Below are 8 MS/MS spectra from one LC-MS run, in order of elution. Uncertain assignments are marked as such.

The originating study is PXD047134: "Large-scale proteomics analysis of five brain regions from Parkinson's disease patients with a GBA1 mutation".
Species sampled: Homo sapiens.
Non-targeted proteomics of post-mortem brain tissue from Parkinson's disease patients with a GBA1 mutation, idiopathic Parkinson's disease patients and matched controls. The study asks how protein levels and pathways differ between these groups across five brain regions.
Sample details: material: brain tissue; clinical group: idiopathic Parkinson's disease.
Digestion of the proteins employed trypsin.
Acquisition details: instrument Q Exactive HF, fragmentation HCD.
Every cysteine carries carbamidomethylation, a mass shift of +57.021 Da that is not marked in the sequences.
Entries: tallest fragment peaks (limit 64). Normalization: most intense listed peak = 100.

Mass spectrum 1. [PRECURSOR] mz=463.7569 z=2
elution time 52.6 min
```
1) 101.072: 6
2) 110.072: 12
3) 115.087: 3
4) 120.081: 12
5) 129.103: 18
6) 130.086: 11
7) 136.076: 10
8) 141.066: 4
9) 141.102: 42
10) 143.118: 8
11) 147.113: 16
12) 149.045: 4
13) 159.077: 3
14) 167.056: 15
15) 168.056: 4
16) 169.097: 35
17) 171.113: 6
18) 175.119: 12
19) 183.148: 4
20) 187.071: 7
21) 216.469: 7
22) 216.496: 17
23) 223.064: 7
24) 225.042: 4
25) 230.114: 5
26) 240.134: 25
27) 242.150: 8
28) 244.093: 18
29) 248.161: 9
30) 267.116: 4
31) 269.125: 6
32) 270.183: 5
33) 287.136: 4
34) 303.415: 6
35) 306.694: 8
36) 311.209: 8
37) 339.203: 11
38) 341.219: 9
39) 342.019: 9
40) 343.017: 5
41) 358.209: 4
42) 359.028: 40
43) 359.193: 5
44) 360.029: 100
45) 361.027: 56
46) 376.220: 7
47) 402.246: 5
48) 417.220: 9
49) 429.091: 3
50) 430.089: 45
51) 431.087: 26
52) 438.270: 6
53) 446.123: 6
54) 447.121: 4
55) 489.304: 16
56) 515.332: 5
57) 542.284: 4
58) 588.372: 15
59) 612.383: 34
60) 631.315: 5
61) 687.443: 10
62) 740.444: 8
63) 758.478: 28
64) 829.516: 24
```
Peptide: ADGAPLAGVR
How sure: probable
Formula: C39H67N13O13
Precursor error: +1.2 ppm
Share of listed intensity explained: 12%
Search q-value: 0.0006
From protein: Synaptic vesicle glycoprotein 2A (SV2A, Q7L0J3)
Cleavage: one end was not made by the enzyme
Ions assigned: 612.383 -> y(6), 244.093 -> b(3), 175.119 -> y(1), 306.694 -> y(6)++, 740.444 -> y(8), 187.071 -> b(2), 402.246 -> y(4), 515.332 -> y(5), 159.077 -> a(2)

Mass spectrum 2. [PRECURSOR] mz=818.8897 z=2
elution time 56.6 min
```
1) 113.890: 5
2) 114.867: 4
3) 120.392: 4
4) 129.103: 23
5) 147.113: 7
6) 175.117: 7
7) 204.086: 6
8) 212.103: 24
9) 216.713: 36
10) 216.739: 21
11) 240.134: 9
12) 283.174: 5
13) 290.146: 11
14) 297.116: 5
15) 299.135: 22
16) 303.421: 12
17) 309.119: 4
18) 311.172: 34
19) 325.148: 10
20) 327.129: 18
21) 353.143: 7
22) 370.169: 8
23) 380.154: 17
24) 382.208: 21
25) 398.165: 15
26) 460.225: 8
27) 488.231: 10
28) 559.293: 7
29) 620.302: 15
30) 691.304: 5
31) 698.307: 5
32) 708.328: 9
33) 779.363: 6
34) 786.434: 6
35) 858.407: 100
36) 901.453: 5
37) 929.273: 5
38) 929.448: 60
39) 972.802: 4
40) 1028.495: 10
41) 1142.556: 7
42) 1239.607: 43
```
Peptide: TD(-h2o)GAAPNVAPSDVGGGGGR
How sure: uncertain
Also possible: T(-h2o)DGAAPNVAPSDVGGGGGR - outside chance
Positional isomers that this scan does not fully resolve.
From protein: Contactin-1 (CNTN1, Q12860)
Ions assigned (top candidate): 858.407 -> y(10), 929.448 -> y(11), 1239.607 -> y(14), 311.172 -> PNV internal, 212.103 -> PN internal, 299.135 -> a(4), 382.208 -> APNV internal, 327.129 -> b(4), 380.154 -> b(5)-H2O, 620.302 -> y(14)++, 398.165 -> b(5), 1028.495 -> y(12), 240.134 -> AAP internal, 708.328 -> b(8), 370.169 -> a(5), 460.225 -> y(6), 1142.556 -> y(13), 175.117 -> y(1), 559.293 -> y(7), 779.363 -> b(9), 297.116 -> D(-h2o)GAA internal, 691.304 -> b(8)-NH3, 309.119 -> b(4)-H2O

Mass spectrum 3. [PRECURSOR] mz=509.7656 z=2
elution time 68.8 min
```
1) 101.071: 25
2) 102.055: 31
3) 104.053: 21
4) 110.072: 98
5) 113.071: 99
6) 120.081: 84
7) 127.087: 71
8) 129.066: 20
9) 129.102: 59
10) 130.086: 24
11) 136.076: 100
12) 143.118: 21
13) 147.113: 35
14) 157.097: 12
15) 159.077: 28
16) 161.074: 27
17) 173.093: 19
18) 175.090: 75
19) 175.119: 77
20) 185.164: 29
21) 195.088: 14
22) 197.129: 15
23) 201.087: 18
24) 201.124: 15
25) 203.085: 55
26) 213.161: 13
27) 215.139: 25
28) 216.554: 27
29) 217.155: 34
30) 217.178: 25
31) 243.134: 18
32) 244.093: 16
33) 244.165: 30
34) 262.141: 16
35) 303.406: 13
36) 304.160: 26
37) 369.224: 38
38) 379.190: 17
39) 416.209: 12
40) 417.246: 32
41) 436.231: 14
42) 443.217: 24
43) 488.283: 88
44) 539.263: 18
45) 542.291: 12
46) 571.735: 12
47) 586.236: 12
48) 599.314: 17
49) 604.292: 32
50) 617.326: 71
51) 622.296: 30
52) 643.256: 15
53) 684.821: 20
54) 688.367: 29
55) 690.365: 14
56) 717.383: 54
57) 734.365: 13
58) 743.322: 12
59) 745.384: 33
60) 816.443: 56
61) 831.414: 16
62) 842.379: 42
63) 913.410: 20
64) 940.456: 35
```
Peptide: AMVLNEVDK
How sure: secure
Formula: C43H75N11O15S
Precursor error: +0.2 ppm
Share of listed intensity explained: 22%
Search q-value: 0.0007
From protein: Oxysterol-binding protein-related protein 1 (OSBPL1A, Q9BXW6)
Cleavage: one end was not made by the enzyme
Ions assigned: 175.090 -> a(2), 129.102 -> y(1)-H2O, 816.443 -> y(7), 203.085 -> b(2), 717.383 -> y(6), 147.113 -> y(1), 604.292 -> y(5), 102.055 -> Imm-E, 130.086 -> y(1)-NH3, 104.053 -> Imm-M, 262.141 -> y(2)

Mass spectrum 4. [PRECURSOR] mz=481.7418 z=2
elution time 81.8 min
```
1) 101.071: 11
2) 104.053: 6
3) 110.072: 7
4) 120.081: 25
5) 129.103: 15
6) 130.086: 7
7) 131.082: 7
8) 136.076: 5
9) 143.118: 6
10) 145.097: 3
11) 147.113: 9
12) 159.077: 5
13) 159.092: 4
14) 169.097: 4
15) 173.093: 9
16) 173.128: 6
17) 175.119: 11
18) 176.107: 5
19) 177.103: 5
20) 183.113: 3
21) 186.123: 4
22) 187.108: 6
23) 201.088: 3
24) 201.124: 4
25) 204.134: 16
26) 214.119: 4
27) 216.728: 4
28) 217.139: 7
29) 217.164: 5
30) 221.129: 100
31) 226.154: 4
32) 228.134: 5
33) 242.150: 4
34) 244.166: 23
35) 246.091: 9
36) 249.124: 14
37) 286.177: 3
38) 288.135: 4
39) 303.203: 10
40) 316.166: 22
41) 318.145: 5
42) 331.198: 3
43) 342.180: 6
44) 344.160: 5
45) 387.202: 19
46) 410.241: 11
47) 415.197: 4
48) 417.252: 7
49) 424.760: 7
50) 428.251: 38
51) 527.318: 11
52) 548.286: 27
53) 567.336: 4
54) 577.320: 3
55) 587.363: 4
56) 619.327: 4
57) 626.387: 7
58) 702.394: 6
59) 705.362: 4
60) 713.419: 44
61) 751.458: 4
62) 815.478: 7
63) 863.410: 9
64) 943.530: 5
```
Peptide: VN(-nh3)FAMNVGK
How sure: uncertain
Ions assigned: 548.286 -> y(5), 120.081 -> Imm-F, 316.166 -> a(3), 387.202 -> a(4), 204.134 -> y(2), 129.103 -> y(1)-H2O, 303.203 -> y(3), 147.113 -> y(1), 863.410 -> y(8), 130.086 -> y(1)-NH3, 104.053 -> Imm-M, 187.108 -> y(2)-NH3, 344.160 -> b(3), 415.197 -> b(4), 169.097 -> a(2), 619.327 -> y(6), 186.123 -> y(2)-H2O, 286.177 -> y(3)-NH3

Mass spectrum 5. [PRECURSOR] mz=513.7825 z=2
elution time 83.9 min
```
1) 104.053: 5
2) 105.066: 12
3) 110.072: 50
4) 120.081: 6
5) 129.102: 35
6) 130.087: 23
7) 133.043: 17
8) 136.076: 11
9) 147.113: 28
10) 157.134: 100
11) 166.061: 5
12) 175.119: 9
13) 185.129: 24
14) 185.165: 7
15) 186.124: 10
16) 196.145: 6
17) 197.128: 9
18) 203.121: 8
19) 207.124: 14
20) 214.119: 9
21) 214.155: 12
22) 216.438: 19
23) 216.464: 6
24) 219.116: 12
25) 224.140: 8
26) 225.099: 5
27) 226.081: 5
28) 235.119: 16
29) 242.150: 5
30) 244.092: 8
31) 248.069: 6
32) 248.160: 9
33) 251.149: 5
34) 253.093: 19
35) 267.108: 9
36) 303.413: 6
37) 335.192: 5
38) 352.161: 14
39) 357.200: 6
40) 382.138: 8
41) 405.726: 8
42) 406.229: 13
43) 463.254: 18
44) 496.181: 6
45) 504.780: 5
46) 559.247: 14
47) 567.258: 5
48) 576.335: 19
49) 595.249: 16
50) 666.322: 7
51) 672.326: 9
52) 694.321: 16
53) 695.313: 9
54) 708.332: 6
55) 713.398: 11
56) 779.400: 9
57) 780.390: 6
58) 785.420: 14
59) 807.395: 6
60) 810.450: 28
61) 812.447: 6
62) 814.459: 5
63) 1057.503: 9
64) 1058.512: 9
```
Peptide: QLLLTAD(-h2o)DR
How sure: outside chance
Also possible: QLLLTADD(-h2o)R - outside chance; QLLLT(-h2o)ADDR - outside chance
Positional isomers that this scan does not fully resolve.
Ions assigned (top candidate): 559.247 -> y(5), 785.420 -> y(7), 214.155 -> a(2), 175.119 -> y(1), 672.326 -> y(6), 224.140 -> b(2)-H2O, 242.150 -> b(2), 504.780 -> p-H2O++

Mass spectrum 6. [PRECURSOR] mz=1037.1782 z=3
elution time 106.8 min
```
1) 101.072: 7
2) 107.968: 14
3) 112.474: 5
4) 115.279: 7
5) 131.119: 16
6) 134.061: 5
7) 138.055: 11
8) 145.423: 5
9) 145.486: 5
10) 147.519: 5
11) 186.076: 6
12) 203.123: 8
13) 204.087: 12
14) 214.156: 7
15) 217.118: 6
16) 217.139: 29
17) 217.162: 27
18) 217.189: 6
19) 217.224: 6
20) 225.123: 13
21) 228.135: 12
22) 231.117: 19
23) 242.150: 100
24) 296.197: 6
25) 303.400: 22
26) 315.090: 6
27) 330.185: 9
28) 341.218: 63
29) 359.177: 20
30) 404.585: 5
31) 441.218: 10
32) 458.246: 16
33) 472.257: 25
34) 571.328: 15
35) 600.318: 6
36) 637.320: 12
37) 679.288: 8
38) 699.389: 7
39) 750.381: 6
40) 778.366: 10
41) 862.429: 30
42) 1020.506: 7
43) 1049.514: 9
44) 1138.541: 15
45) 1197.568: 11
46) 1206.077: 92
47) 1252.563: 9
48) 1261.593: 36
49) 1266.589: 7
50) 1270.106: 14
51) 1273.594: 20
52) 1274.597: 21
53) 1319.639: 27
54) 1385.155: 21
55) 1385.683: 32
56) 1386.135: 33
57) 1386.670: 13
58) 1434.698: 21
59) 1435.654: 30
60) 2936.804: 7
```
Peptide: IQVMVQPSEDIVRPEN(deam)GPEQPQAGSSTSK
How sure: probable
Formula: C130H213N37O49S
Precursor error: +3.0 ppm
Share of listed intensity explained: 62%
From protein: Sodium- and chloride-dependent GABA transporter 1 (SLC6A1, P30531)
Ions assigned: 242.150 -> b(2), 1206.077 -> y(23)++, 341.218 -> b(3), 1261.593 -> y(24)-NH3++, 862.429 -> y(9), 1319.639 -> y(25)++, 472.257 -> b(4), 1274.597 -> y(13) 13C, 1434.698 -> y(27)++, 1385.155 -> y(26)++, 359.177 -> QVM internal, 1273.594 -> y(13), 231.117 -> VM internal, 458.246 -> QVMV internal, 571.328 -> b(5), 1270.106 -> y(24)++, 225.123 -> b(2)-NH3, 637.320 -> y(7), 228.135 -> QV internal, 1197.568 -> y(23)-NH3++, 1049.514 -> y(20)++, 330.185 -> VMV internal, 203.123 -> VM-CO internal, 214.156 -> a(2), 101.072 -> Imm-Q, 699.389 -> b(6), 217.118 -> y(2)-NH3

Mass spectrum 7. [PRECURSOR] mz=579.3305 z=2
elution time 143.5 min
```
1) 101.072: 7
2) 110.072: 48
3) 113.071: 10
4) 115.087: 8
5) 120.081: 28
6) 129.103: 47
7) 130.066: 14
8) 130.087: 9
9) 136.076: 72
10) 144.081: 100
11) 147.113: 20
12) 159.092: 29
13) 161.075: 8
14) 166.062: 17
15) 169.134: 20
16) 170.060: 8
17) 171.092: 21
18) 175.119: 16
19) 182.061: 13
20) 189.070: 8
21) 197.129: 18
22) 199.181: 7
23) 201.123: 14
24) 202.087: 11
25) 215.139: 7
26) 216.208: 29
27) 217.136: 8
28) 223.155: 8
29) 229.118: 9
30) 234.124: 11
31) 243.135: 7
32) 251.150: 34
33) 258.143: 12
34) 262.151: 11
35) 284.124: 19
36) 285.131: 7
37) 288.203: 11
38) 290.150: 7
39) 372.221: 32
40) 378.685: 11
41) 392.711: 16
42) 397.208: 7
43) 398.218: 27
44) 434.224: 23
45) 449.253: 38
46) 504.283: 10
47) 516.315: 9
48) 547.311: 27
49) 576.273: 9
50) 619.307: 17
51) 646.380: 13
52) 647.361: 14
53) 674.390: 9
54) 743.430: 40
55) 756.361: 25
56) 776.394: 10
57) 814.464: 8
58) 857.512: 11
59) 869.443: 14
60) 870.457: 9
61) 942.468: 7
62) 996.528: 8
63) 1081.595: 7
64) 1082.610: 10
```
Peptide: EILQLSDALR
How sure: outside chance
Ions assigned: 175.119 -> y(1), 288.203 -> y(2), 870.457 -> b(8), 243.135 -> b(2), 215.139 -> a(2), 101.072 -> Imm-Q

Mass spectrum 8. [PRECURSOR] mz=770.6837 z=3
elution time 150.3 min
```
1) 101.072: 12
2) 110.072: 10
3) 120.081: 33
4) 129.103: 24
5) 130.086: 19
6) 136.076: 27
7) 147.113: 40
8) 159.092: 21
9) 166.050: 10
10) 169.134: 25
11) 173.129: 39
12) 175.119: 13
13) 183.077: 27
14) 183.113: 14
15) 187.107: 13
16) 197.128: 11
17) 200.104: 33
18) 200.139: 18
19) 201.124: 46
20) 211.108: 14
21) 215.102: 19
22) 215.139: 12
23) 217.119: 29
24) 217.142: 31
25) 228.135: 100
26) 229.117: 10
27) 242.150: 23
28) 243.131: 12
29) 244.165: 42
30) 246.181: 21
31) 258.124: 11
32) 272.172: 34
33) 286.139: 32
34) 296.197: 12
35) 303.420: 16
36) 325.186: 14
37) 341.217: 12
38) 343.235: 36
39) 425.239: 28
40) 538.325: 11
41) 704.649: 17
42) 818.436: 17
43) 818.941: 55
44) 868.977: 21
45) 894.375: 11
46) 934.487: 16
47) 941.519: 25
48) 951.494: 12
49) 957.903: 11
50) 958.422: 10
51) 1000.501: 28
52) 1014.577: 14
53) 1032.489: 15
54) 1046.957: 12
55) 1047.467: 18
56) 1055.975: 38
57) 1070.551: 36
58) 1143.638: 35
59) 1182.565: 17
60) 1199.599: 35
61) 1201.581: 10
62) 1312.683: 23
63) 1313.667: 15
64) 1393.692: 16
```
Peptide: unknown